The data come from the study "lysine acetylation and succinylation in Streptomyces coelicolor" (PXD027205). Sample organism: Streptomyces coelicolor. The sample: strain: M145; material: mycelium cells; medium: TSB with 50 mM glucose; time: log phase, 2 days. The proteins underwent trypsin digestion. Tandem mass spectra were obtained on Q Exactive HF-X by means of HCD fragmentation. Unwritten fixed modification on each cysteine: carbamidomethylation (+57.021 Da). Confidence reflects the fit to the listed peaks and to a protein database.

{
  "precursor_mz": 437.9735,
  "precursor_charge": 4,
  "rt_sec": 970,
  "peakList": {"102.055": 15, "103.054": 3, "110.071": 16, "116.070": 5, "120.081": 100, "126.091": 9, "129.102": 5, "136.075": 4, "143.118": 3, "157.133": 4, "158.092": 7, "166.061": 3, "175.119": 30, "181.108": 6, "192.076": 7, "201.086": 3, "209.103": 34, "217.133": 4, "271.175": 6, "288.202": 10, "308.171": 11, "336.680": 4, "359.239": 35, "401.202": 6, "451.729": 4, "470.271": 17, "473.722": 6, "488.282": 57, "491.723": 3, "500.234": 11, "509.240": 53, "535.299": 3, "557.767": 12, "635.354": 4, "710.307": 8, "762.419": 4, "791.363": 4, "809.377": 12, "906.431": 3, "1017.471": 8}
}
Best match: AHVGK[+42.0106]HETDPFEALR - 0.99
PTMs: acetylation on K5; Precursor error: +0.4 ppm; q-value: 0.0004; Species: Streptomyces coelicolor
Peak identities:
* 102.055 = E immonium
* 110.071 = H immonium
* 120.081 = F immonium
* 126.091 = K(ac)-NH3 immonium
* 143.118 = K(ac) immonium
* 158.092 = y1-NH3+
* 175.119 = y1+
* 181.108 = a2+
* 201.086 = int(EA)
* 209.103 = b2+
* 271.175 = y2-NH3+
* 288.202 = y2+
* 308.171 = b3+
* 336.680 = b6++
* 359.239 = y3+
* 401.202 = b7++
* 451.729 = b8++
* 470.271 = y4-H2O+
* 488.282 = y4+
* 500.234 = b9-H2O++
* 509.240 = b9++
* 535.299 = b5+
* 557.767 = b10++
* 635.354 = y5+
* 1017.471 = b9+